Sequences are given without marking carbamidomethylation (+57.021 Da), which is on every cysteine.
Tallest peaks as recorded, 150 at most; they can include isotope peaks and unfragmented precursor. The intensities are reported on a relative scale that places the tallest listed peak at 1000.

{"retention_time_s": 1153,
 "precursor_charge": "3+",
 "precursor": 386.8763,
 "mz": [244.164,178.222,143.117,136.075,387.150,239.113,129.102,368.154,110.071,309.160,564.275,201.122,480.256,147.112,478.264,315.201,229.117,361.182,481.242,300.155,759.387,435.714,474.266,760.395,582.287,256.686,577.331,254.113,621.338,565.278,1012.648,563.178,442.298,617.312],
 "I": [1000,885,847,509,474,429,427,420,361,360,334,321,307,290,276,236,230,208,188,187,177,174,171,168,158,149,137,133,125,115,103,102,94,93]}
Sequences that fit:
- THELTVYAPK - almost certain
Chemical formula: C53H83N13O16
Matched intensity: 51%
Bonds covered: 8 of 9
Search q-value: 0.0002
Protein: GDP-mannose-dependent alpha-(1-6)-phosphatidylinositol monomannoside mannosyltransferase (pimB, A0R043)
Precursor neutral mass: 1157.607 Da
Order not fixed by the main ion series: T1-H2
Annotation: 147.112 (y(1)+); 244.164 (y(2)+); 315.201 (y(3)+); 478.264 (y(4)+); 577.331 (y(5)+); 239.113 (b(2)+); 368.154 (b(3)+); 481.242 (b(4)+); 582.287 (b(5)+); 129.102 (y(1)-H2O+); 564.275 (b(5)-H2O+); 201.122 (internal TV); 110.071 (imm(H)); 136.075 (imm(Y)); 565.278 (b(5)-H2O+ isotope)

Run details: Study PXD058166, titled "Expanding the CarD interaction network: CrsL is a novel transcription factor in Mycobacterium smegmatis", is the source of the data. The sample is from Mycolicibacterium smegmatis. Anti-FLAG M2 resin immunoprecipitation from lysates, elution with 3x FLAG peptide, tryptic digestion; nanoLC on Acclaim PepMap100 50 cm column coupled to Orbitrap Fusion Lumos, label-free. Recorded for this sample: material: cells; genotype: wild type (untagged); time: stationary phase (24 h); medium: Middlebrook 7H9 with 0.2% glycerol and 0.05% Tween 80; extract: anti-FLAG immunoprecipitation eluate. For digestion, trypsin was used. Instrument and fragmentation method: Orbitrap Fusion Lumos, HCD.